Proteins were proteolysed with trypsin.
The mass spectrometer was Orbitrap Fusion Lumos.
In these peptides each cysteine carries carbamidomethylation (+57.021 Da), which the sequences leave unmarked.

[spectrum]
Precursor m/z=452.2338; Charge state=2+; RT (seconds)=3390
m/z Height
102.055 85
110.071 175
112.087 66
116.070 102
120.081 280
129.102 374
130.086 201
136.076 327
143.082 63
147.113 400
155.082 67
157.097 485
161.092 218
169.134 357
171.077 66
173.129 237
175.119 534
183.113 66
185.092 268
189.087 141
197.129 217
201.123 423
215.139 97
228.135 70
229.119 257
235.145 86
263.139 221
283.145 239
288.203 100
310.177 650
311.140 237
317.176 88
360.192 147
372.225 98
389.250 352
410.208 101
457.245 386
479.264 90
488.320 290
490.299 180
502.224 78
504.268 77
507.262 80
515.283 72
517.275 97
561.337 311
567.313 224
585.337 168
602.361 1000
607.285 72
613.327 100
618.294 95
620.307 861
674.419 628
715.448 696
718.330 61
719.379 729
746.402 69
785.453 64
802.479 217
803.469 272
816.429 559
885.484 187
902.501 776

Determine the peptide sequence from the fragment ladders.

The precursor's neutral mass is 902.453 Da, given m/z 452.2338 and charge 2+.

y ions, from the C-terminus, starting at water plus a proton (19.018):
y1 147.113: +128.095 = K
y2 310.177: +163.064 = Y
y3 457.245: +147.068 = F
y4 620.307: +163.062 = Y
y5 719.379: +99.072 = V
y6 816.429: +97.050 = P
Intact peptide (MH+) less the final y ion: 87.03 = S

This spectrum was matched to SPVYFYK, which has a computed mass of 902.454 Da.

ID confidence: 0.99
Marked peaks:
120.081 imm. F
129.102 y1-H2O
130.086 y1-NH3
136.076 imm. Y
147.113 y1
157.097 a2
185.092 b2
310.177 y2
360.192 y5^2+
410.208 internal VYF
457.245 y3
507.262 internal PVYF
620.307 y4
719.379 y5
816.429 y6